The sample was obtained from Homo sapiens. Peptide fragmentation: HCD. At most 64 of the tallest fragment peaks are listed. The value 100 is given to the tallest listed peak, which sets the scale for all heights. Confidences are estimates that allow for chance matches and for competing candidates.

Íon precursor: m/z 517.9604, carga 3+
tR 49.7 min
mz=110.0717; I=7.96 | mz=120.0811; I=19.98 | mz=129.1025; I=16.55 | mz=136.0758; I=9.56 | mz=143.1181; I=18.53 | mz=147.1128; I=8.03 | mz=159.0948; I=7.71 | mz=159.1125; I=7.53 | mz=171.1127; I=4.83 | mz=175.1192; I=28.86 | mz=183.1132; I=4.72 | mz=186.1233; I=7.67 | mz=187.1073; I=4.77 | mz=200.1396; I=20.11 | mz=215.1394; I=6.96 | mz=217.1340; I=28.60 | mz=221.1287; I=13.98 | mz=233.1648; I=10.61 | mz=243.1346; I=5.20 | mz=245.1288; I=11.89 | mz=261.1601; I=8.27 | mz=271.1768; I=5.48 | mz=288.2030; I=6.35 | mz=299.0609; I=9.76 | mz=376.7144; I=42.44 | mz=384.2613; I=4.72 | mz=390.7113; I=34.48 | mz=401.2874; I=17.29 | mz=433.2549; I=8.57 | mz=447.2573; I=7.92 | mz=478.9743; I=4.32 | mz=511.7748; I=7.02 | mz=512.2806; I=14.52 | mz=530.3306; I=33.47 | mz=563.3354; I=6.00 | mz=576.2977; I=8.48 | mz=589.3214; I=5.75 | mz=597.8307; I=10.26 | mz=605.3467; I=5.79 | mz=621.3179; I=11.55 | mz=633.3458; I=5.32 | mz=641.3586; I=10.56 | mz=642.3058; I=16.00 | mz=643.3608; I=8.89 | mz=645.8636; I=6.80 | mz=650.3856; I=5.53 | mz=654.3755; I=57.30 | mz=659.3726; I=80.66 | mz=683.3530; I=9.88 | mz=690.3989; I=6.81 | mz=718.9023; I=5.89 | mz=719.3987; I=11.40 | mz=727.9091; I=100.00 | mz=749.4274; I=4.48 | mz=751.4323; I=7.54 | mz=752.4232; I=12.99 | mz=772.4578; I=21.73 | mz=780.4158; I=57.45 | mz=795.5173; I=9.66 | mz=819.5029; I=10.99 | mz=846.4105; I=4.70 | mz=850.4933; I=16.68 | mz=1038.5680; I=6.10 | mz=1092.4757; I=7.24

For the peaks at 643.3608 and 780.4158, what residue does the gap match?
With a residue mass of 137.0589, histidine (H) matches the gap of 137.0550.

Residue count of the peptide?
12 amino acid residues.

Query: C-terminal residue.
R = arginine.

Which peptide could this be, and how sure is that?
- PFIREHIEELLR	99%

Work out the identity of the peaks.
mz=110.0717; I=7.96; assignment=imm(H) | mz=120.0811; I=19.98; assignment=imm(F) | mz=129.1025; I=16.55; assignment=? | mz=136.0758; I=9.56; assignment=? | mz=143.1181; I=18.53; assignment=? | mz=147.1128; I=8.03; assignment=? | mz=159.0948; I=7.71; assignment=? | mz=159.1125; I=7.53; assignment=? | mz=171.1127; I=4.83; assignment=? | mz=175.1192; I=28.86; assignment=y1 | mz=183.1132; I=4.72; assignment=? | mz=186.1233; I=7.67; assignment=? | mz=187.1073; I=4.77; assignment=? | mz=200.1396; I=20.11; assignment=? | mz=215.1394; I=6.96; assignment=int. IE-CO | mz=217.1340; I=28.60; assignment=a2 | mz=221.1287; I=13.98; assignment=? | mz=233.1648; I=10.61; assignment=int. FI-CO | mz=243.1346; I=5.20; assignment=int. IE | mz=245.1288; I=11.89; assignment=b2 | mz=261.1601; I=8.27; assignment=int. FI | mz=271.1768; I=5.48; assignment=y2-NH3 | mz=288.2030; I=6.35; assignment=y2 | mz=299.0609; I=9.76; assignment=? | mz=376.7144; I=42.44; assignment=? | mz=384.2613; I=4.72; assignment=y3-NH3 | mz=390.7113; I=34.48; assignment=b6 2+ | mz=401.2874; I=17.29; assignment=y3 | mz=433.2549; I=8.57; assignment=? | mz=447.2573; I=7.92; assignment=b7 2+ | mz=478.9743; I=4.32; assignment=? | mz=511.7748; I=7.02; assignment=b8 2+ | mz=512.2806; I=14.52; assignment=prec-NH3 3+ | mz=530.3306; I=33.47; assignment=y4 | mz=563.3354; I=6.00; assignment=? | mz=576.2977; I=8.48; assignment=b9 2+ | mz=589.3214; I=5.75; assignment=y9-NH3 2+ | mz=597.8307; I=10.26; assignment=y9 2+ | mz=605.3467; I=5.79; assignment=? | mz=621.3179; I=11.55; assignment=? | mz=633.3458; I=5.32; assignment=? | mz=641.3586; I=10.56; assignment=y5-H2O | mz=642.3058; I=16.00; assignment=? | mz=643.3608; I=8.89; assignment=b5 | mz=645.8636; I=6.80; assignment=y10-NH3 2+ | mz=650.3856; I=5.53; assignment=? | mz=654.3755; I=57.30; assignment=y10 2+ | mz=659.3726; I=80.66; assignment=y5 | mz=683.3530; I=9.88; assignment=? | mz=690.3989; I=6.81; assignment=? | mz=718.9023; I=5.89; assignment=y11-H2O 2+ | mz=719.3987; I=11.40; assignment=y11-NH3 2+ | mz=727.9091; I=100.00; assignment=y11 2+ | mz=749.4274; I=4.48; assignment=? | mz=751.4323; I=7.54; assignment=? | mz=752.4232; I=12.99; assignment=a6 | mz=772.4578; I=21.73; assignment=y6 | mz=780.4158; I=57.45; assignment=b6 | mz=795.5173; I=9.66; assignment=? | mz=819.5029; I=10.99; assignment=? | mz=846.4105; I=4.70; assignment=? | mz=850.4933; I=16.68; assignment=? | mz=1038.5680; I=6.10; assignment=y8 | mz=1092.4757; I=7.24; assignment=?